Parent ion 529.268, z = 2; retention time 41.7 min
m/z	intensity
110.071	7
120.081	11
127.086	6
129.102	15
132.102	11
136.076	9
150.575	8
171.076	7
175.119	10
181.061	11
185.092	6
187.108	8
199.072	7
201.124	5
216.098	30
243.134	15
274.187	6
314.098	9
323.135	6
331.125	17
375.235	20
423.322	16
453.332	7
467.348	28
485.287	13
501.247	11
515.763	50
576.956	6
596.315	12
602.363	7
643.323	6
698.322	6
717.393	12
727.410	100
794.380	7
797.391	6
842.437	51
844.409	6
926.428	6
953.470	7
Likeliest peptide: (pyro)-QTQDNITVR
Certainty: 0.90
Chemical formula: C43H72N14O17
Calculated monoisotopic mass: 1056.5200 Da
Intensity explained: 11%
Bonds covered: 5 of 8
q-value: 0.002
Organism: Homo sapiens
Order taken from the database: Q1-Q3, N5-I6
Explained peaks: y_3+ (375.235); y_6+ (717.393); y_1+ (175.119); y_5+ (602.363); a_2+ (185.092); y_2+ (274.187); b_3-H2O+ (323.135)
Another precursor seems to contribute: SQDPNRVEL (2+), giving y_1+ (132.102); b_2+ (216.098); b_3+ (331.125); b_6+ (698.322); y_6+ (727.410); b_7+ (797.391); y_7+ (842.437); b_8+ (926.428)

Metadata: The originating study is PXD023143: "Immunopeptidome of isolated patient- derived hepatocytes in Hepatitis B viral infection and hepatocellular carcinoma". Source organism: Homo sapiens. Conditions of this sample: extract: HLA-I bound peptides (immunoprecipitation). Keep in mind that nobody digested this sample with a protease before measuring it. Fragment spectra were generated by HCD and measured on Orbitrap Fusion Lumos.